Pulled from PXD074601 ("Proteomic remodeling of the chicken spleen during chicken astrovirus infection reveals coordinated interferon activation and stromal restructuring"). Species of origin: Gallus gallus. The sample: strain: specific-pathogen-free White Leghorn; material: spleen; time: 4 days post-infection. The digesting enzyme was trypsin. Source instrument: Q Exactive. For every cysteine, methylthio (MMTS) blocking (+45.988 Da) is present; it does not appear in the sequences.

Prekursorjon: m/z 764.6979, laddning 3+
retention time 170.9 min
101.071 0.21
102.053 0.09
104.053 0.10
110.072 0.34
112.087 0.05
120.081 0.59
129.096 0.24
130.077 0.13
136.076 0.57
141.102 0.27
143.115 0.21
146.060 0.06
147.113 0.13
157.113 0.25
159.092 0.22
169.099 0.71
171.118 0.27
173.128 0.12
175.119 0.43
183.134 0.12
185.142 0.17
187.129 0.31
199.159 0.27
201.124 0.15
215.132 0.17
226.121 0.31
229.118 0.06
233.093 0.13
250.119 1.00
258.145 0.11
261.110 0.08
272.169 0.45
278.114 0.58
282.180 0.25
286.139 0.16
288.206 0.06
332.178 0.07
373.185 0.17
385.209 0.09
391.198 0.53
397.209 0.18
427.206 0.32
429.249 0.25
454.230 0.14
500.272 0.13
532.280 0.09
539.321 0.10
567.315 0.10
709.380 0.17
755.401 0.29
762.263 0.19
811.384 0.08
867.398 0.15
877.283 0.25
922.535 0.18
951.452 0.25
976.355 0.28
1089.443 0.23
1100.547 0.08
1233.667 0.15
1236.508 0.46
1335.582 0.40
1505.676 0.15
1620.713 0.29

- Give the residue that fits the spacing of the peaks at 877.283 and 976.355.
  The interval measures 99.072 and matches valine (V), residue mass 99.068.

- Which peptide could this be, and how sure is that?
  NYLPAIN(deam)GIVFLVDCADHDR, 98%

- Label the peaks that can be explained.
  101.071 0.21 n/a
102.053 0.09 n/a
104.053 0.10 n/a
110.072 0.34 immonium H
112.087 0.05 immonium R-NH3
120.081 0.59 immonium F
129.096 0.24 n/a
130.077 0.13 n/a
136.076 0.57 immonium Y
141.102 0.27 n/a
143.115 0.21 n/a
146.060 0.06 n/a
147.113 0.13 n/a
157.113 0.25 n/a
159.092 0.22 n/a
169.099 0.71 n/a
171.118 0.27 n/a
173.128 0.12 n/a
175.119 0.43 y1
183.134 0.12 n/a
185.142 0.17 n/a
187.129 0.31 n/a
199.159 0.27 n/a
201.124 0.15 internal IN(deam)-CO
215.132 0.17 n/a
226.121 0.31 n/a
229.118 0.06 internal IN(deam)
233.093 0.13 n/a
250.119 1.00 a2
258.145 0.11 n/a
261.110 0.08 n/a
272.169 0.45 n/a
278.114 0.58 b2
282.180 0.25 internal LPA
286.139 0.16 internal IN(deam)G
288.206 0.06 n/a
332.178 0.07 n/a
373.185 0.17 b3-H2O
385.209 0.09 internal N(deam)GIV
391.198 0.53 b3
397.209 0.18 internal PAIN(deam)
427.206 0.32 y3
429.249 0.25 n/a
454.230 0.14 internal PAIN(deam)G
500.272 0.13 n/a
532.280 0.09 n/a
539.321 0.10 n/a
567.315 0.10 internal PAIN(deam)GI
709.380 0.17 n/a
755.401 0.29 n/a
762.263 0.19 y6
811.384 0.08 n/a
867.398 0.15 y15²⁺
877.283 0.25 y7
922.535 0.18 n/a
951.452 0.25 y17²⁺
976.355 0.28 y8
1089.443 0.23 y9
1100.547 0.08 n/a
1233.667 0.15 n/a
1236.508 0.46 y10
1335.582 0.40 y11
1505.676 0.15 y13
1620.713 0.29 y14

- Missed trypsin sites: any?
  No, none.

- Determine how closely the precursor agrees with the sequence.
  With a calculated m/z of 764.6978, the error comes to +0.2 ppm.

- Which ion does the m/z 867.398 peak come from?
  Ion: y15²⁺. m/z: 867.398. Corresponds to the last 15 residues (INGIVFLVDCADHDR), charge 2+.

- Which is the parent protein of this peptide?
  small monomeric GTPase (SAR1B, A0A8V0YCZ5), residues 108 to 127; number of other genes with the same peptide: 1.